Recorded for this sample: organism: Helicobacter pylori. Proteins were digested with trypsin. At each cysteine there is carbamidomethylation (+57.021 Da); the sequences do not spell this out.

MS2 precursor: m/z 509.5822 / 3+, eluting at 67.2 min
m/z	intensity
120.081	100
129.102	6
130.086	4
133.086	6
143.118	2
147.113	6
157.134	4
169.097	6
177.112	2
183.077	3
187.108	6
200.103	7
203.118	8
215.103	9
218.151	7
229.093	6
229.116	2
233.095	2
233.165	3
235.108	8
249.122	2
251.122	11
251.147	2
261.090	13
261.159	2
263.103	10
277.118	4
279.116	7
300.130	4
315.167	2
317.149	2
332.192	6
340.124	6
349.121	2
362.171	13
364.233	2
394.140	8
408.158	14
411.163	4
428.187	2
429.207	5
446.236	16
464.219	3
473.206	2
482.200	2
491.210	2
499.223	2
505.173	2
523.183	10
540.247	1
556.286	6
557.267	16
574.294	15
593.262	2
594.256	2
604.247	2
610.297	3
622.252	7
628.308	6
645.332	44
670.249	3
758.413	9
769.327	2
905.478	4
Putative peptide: VDFMEFLAQNNAK 0.99
PTMs: none
Molecular formula: C68H103N17O21S
Theoretical neutral mass: 1525.7235 Da
Error: +0.8 ppm
Bonds covered: 10 of 12
Protein match: Cytotoxicity-associated immunodominant antigen (cagA, Q9ZLT1)
Taxon: Helicobacter pylori
Neutral mass: 1525.725 Da
Stretches of unproven order: V1-D2, M4-E5
Ion assignments:
| m/z | ion |
|---|---|
| 120.081 | Imm-F |
| 129.102 | y1-H2O+ |
| 130.086 | y1-NH3+ |
| 147.113 | y1+ |
| 187.108 | a2+ |
| 200.103 | int AQ |
| 215.103 | b2+ |
| 218.151 | y2+ |
| 229.093 | int NN |
| 233.095 | int ME-CO |
| 233.165 | int FL-CO |
| 235.108 | int DF-CO |
| 249.122 | int EF-CO |
| 251.122 | int FM-CO |
| 261.090 | int ME |
| 261.159 | int FL |
| 263.103 | int DF |
| 277.118 | int EF |
| 279.116 | int FM |
| 300.130 | int NNA |
| 315.167 | y3-NH3+ |
| 332.192 | y3+ |
| 362.171 | b3+ |
| 394.140 | int DFM |
| 408.158 | int FME |
| 428.187 | int AQNN |
| 429.207 | y4-NH3+ |
| 446.236 | y4+ |
| 523.183 | int DFME |
| 557.267 | y5-NH3+ |
| 574.294 | y5+ |
| 594.256 | a5+ |
| 604.247 | b5-H2O+ |
| 622.252 | b5+ |
| 628.308 | y6-NH3+ |
| 645.332 | y6+ |
| 758.413 | y7+ |
| 769.327 | b6+ |
| 905.478 | y8+ |